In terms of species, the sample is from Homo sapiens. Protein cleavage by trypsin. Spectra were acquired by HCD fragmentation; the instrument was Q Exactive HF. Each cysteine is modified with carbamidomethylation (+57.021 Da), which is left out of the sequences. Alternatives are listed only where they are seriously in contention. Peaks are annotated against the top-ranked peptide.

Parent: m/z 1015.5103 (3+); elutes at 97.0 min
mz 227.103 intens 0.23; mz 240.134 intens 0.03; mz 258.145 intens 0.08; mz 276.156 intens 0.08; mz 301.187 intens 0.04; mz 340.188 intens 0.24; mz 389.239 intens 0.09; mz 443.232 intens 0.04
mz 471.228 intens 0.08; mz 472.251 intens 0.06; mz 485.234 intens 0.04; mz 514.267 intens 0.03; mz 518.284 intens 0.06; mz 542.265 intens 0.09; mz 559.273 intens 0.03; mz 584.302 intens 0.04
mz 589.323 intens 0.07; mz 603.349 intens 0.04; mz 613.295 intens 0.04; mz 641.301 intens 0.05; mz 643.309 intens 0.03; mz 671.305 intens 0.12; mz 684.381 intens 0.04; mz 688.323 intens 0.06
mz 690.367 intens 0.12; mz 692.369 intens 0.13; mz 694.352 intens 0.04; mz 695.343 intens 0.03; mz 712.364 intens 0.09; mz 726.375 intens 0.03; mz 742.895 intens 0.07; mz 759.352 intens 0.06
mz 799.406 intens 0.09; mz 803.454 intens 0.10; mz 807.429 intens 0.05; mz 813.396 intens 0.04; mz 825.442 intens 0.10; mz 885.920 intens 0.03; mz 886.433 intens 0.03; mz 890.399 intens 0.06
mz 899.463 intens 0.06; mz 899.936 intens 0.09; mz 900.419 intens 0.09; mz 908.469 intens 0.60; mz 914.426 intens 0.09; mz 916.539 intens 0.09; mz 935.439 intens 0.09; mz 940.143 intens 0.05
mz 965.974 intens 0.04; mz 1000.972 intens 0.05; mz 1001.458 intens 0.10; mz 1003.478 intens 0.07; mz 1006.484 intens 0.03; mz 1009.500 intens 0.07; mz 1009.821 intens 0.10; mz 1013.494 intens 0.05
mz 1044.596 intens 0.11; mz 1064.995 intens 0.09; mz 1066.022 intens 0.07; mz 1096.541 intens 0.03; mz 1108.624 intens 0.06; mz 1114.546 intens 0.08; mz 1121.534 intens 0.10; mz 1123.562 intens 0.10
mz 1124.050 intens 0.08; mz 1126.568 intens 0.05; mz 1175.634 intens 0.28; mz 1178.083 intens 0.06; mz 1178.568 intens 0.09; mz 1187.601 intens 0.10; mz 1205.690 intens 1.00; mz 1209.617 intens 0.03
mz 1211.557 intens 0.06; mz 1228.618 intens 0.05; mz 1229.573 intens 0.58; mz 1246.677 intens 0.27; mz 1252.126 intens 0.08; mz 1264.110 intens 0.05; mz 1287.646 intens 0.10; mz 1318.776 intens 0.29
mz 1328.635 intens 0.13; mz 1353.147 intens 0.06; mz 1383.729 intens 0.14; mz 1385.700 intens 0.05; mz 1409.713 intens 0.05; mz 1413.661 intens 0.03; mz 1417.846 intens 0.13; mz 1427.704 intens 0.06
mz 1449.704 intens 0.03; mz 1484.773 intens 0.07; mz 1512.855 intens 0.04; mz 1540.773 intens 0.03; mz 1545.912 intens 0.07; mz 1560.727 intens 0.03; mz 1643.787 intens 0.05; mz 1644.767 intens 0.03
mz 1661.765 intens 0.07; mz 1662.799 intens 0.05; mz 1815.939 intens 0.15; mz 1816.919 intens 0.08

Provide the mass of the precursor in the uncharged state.
It comes to 3043.509 Da, via (m/z − 1.00728) × 3.

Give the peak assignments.
y2 +EK = 276.156 | y3 +I = 389.239 | y4 +E = 518.284 | y5 +A = 589.323 | y6 +T = 690.367 | y7 +L = 803.454 | y8 +L = 916.539 | y9 +Q = 1044.596 | y10 +M = 1175.634 | y11 +A = 1246.677 | y12 +H = 1383.729 | y12++ = 692.369 | y13 +T = 1484.773 | y13++ = 742.895 | y16 +PSF = 1815.939 | y16++ = 908.469 | y17++ +D = 965.974 | y20++ +DSL = 1123.562 | y21++ +K = 1187.601 | y22++ +E = 1252.126 | y23++ +A = 1287.646 | y24++ +M = 1353.147 | y25++ +L = 1409.713 | y25+++ = 940.143 | b2 +PE = 227.103 | b3 +L = 340.188 | b4 +M = 471.228 | b5 +A = 542.265 | b6 +E = 671.305 | b7 +K = 799.406 | b8 +D = 914.426 | b9 +S = 1001.458 | b10 +L = 1114.546 | b11 +D = 1229.573 | b13 +PS = 1413.661 | b14 +F = 1560.727 | b15 +T = 1661.765 | b17++ +HA = 935.439 | b18++ +M = 1000.972 | b19++ +Q = 1064.995 | b20++ +L = 1121.534 | b21++ +L = 1178.083 | b23++ +TA = 1264.110 | b24++ +E = 1328.635 | b26++ +IE = 1449.704 | y2-H2O = 258.145 | y14-H2O++ = 807.429 | y16-H2O++ = 899.463 | b10-H2O = 1096.541 | b11-H2O = 1211.557 | b15-H2O = 1643.787 | b15-NH3 = 1644.767 | a4 = 443.232 | a5 = 514.267 | a6 = 643.309 | a8 = 886.433 | p-H2O+++ = 1009.500 | p-NH3+++ = 1009.821 | internal PSFTHA = 641.301

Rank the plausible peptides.
1. PELMAEKDSLDPSFTHAMQLLTAEIEK (confidence 99%)